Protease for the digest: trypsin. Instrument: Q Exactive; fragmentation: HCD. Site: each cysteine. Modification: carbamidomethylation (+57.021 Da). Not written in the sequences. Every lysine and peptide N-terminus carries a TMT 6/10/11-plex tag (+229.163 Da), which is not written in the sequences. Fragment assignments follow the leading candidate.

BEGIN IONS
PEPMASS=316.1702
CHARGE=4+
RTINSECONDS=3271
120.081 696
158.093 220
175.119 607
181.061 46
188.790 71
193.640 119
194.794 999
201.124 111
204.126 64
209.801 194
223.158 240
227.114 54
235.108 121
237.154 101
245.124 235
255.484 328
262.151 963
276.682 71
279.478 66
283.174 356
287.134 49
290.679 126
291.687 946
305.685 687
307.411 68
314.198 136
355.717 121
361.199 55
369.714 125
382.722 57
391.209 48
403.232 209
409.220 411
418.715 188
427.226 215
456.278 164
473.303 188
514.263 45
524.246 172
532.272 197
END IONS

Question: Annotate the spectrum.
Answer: 262.151: y2 | 120.081: F immonium | 305.685: b3++ | 175.119: y1 | 409.220: y3 | 245.124: y2-NH3 | 158.093: y1-NH3 | 427.226: b5++ | 473.303: b2 | 418.715: b5-NH3++ | 524.246: y4 | 456.278: b2-NH3 | 369.714: b4++ | 235.108: int FS | 193.640: b1++ | 237.154: b2++ | 204.126: b3+++ | 361.199: b4-NH3++ | 391.209: y3-H2O

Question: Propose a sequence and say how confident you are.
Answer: RSHQDFSR
Assignment confidence: 0.99

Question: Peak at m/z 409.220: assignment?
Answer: What appears at m/z 409.220 is y3, namely the last 3 residues (FSR), charge 1+.

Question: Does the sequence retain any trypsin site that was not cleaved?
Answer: Missed after R1; count 1.